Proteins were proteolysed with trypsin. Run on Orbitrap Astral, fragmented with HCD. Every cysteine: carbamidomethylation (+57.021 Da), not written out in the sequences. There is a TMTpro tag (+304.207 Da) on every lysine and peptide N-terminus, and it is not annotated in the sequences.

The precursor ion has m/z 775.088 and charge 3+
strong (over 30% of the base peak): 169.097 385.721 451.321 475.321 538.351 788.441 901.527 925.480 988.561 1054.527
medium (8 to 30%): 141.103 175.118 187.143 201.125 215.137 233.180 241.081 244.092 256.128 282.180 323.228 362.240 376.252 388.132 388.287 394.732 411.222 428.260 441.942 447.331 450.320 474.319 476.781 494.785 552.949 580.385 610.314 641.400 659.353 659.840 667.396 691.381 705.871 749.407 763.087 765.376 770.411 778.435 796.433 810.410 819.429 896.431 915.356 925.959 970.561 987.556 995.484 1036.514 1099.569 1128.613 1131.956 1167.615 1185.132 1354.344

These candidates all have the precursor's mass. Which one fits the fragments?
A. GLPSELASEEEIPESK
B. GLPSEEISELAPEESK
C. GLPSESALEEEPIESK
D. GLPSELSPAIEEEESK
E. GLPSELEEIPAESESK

GLPSELSPAIEEEESK (D).

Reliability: 99%
Fragment assignments:
  451.321 y1
  538.351 y2
  667.396 y3
  796.433 y4
  925.480 y5
  1054.527 y6
  1167.615 y7
  362.240 b1
  475.321 b2
  788.441 b5
  901.527 b6
  988.561 b7
  778.435 y4-18
  1036.514 y6-18
  659.353 y9-18^2
  659.840 y9-17^2
  641.400 b4-18
  970.561 b7-18
  447.331 a2
  141.103 internal PA-28
  169.097 internal PA
  201.125 internal LS
  256.128 internal SPA
  282.180 internal PAI
  411.222 internal PAIE